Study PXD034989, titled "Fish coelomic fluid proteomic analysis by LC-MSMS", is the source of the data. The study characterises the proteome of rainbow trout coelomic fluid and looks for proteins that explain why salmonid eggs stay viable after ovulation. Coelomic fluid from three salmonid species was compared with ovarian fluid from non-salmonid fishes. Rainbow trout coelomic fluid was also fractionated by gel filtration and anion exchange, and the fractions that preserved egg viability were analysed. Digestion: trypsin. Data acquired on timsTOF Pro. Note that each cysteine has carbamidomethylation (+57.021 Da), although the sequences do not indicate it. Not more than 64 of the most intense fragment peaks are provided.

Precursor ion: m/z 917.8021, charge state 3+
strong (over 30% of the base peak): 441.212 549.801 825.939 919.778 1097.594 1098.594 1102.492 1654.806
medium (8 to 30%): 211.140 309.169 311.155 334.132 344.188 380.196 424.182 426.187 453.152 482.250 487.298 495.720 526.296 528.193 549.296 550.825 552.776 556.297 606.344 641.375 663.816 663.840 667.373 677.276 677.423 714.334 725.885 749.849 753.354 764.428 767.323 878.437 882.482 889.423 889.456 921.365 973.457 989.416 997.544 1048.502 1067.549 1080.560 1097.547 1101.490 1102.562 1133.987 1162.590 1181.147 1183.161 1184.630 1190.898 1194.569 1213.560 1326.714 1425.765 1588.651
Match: EPDELEAGFIPGATNIPLGDVEQALR
Certainty: about even, 60%
Competing matches: anything else, about even, 40%
Peak assignments:
* 1098.594 = y10 isotope
* 1654.806 = b16
* 1097.594 = y10
* 825.939 = y16^2
* 549.296 = y10^2
* 1425.765 = y13
* 1101.490 = b10
* 882.482 = y17^2
* 1080.560 = y10-NH3
* 487.298 = y4